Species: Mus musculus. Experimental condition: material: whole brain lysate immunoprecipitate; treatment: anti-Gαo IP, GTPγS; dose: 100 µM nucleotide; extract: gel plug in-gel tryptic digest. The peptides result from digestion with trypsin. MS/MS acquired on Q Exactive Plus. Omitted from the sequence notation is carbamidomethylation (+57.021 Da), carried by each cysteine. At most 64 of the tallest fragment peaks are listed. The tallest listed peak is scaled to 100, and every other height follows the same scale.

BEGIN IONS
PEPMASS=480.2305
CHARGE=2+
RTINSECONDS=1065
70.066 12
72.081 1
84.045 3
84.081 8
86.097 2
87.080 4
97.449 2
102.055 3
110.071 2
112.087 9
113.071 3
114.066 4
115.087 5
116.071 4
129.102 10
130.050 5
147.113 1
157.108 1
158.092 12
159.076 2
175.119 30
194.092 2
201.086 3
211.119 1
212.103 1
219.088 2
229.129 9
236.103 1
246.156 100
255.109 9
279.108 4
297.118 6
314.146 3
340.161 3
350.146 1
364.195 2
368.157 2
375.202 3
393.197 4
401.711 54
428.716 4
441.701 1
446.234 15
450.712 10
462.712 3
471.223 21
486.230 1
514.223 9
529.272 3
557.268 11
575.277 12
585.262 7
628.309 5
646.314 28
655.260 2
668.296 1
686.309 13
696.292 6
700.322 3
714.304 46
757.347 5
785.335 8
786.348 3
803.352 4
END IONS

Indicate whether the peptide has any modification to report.
Yes, as follows: acetylation on the N-terminus.

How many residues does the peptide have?
The peptide is 8 residues long.

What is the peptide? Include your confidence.
1. [Acetyl]-DRAEAEAR, 85%

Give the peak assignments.
84.045 imm. E-H2O, 102.055 imm. E, 112.087 imm. R-NH3, 130.050 a1, 157.108 y1-H2O, 158.092 y1-NH3, 175.119 y1, 201.086 int(AE), 229.129 y2-NH3, 246.156 y2, 297.118 b2-NH3, 314.146 b2, 368.157 b3-NH3, 375.202 y3, 393.197 y7-NH3^2, 401.711 y7^2, 446.234 y4, 471.223 prec-H2O^2, 486.230 a4, 514.223 b4, 557.268 y5-H2O, 575.277 y5, 585.262 b5, 628.309 y6-H2O, 646.314 y6, 686.309 a6, 696.292 b6-H2O, 714.304 b6, 757.347 a7, 785.335 b7

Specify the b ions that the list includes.
b2, b4, b5, b6 and b7.

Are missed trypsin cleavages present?
missed=1; after R2.

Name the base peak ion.
m/z 246.156 is assigned as y2, that is, the last 2 residues (AR), charge 1+.